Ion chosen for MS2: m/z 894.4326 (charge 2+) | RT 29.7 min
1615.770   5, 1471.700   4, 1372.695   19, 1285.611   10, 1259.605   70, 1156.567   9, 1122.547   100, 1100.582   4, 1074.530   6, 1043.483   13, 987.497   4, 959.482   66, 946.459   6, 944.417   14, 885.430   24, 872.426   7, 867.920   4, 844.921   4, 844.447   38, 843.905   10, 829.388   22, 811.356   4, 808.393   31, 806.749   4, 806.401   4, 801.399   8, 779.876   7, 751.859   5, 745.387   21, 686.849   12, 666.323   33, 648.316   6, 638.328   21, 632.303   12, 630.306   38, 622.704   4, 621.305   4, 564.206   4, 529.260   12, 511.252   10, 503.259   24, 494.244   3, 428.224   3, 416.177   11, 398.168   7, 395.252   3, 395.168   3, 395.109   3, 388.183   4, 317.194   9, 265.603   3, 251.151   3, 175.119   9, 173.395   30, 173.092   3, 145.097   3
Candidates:
* TAGGELHYDVLEGEAAR	0.99
Chemical formula: C76H118N22O28
Calculated mass: 1786.8486 Da
Precursor error: +1.1 ppm
Backbone bonds with an ion: 13 of 16
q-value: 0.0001
Species: Ferrimicrobium acidiphilum
Precursor neutral mass: 1786.851 Da
Fragment annotation: a2 = 145.097, b2 = 173.092, y1 = 175.119, internal LH = 251.151, y3 = 317.194, a5 = 388.183, b5-H2O = 398.168, b5 = 416.177, y4-H2O = 428.224, y5 = 503.259, b6-H2O = 511.252, b6 = 529.260, y11-H2O 2+ = 621.305, y11 2+ = 630.306, y6 = 632.303, a7 = 638.328, b7-H2O = 648.316, b7 = 666.323, y12 2+ = 686.849, y7 = 745.387, y14 2+ = 779.876, y15 2+ = 808.393, b8 = 829.388, y16 2+ = 843.905, y8 = 844.447, prec-H2O 2+ = 885.430, b9 = 944.417, y9 = 959.482, b10 = 1043.483, y10 = 1122.547, b11 = 1156.567, y11 = 1259.605, b12 = 1285.611, y12 = 1372.695, y15 = 1615.770

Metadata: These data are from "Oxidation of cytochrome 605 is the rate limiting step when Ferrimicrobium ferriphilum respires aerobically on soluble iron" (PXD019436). In terms of species, the sample is from Ferrimicrobium acidiphilum DSM 19497. Experimental condition: run type: fraction series; strain: DSM 19497; material: cells; fraction: basic reverse phase fraction 04. Proteolysis: trypsin. Spectra were acquired by HCD fragmentation; the instrument was Orbitrap Fusion.